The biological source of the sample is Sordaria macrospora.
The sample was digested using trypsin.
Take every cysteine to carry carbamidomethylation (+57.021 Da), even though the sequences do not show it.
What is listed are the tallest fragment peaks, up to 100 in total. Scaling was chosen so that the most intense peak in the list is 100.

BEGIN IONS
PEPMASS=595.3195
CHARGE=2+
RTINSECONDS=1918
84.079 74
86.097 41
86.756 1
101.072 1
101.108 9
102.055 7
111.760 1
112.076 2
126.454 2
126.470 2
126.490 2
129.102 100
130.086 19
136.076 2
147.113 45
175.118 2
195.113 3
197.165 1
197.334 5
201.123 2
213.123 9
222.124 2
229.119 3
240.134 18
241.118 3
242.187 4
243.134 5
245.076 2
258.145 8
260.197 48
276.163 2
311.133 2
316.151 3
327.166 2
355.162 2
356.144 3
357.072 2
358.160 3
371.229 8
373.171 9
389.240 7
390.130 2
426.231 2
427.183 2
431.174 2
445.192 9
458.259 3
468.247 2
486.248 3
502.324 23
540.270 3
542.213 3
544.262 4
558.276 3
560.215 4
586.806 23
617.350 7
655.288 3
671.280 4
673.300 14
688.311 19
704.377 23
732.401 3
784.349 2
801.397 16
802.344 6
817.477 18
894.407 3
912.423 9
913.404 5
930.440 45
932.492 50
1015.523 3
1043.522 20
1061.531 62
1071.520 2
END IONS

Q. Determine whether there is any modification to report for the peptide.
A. No modification to report.

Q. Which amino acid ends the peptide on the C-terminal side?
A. K = lysine.

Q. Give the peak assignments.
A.
L/I immonium	86.097
a(1)	101.108
E immonium	102.055
y(1)-H2O	129.102
y(1)-NH3	130.086
y(1)	147.113
int(LS)	201.123
int(DL)	229.119
b(2)-H2O	240.134
b(2)-NH3	241.118
y(2)-H2O	242.187
int(LE)	243.134
int(ED)	245.076
b(2)	258.145
y(2)	260.197
int(DLS)	316.151
b(3)-H2O	355.162
b(3)-NH3	356.144
int(EDL)	358.160
y(3)-H2O	371.229
b(3)	373.171
y(3)	389.240
int(DLSD)	431.174
int(EDLS)	445.192
b(4)-H2O	468.247
y(4)	502.324
prec-NH3^2	586.806
y(5)	617.350
b(6)-NH3	671.280
b(6)	688.311
y(6)	704.377
b(7)	801.397
b(8)-H2O	912.423
b(8)-NH3	913.404
b(8)	930.440
y(8)	932.492
a(9)	1015.523
b(9)	1043.522
y(9)	1061.531

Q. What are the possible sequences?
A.
- KEDLSDLEIK, confident

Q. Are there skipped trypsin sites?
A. 1 left uncut: after K1.

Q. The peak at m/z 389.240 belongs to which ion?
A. m/z 389.240 represents y(3), namely the last 3 residues (EIK), charge 1+.

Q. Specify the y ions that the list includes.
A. y1, y2, y3, y4, y5, y6, y8 and y9.

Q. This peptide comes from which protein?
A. Dipeptidyl peptidase 3 (SMACR_04358, A0A8S9A2N1), residues 661 to 670.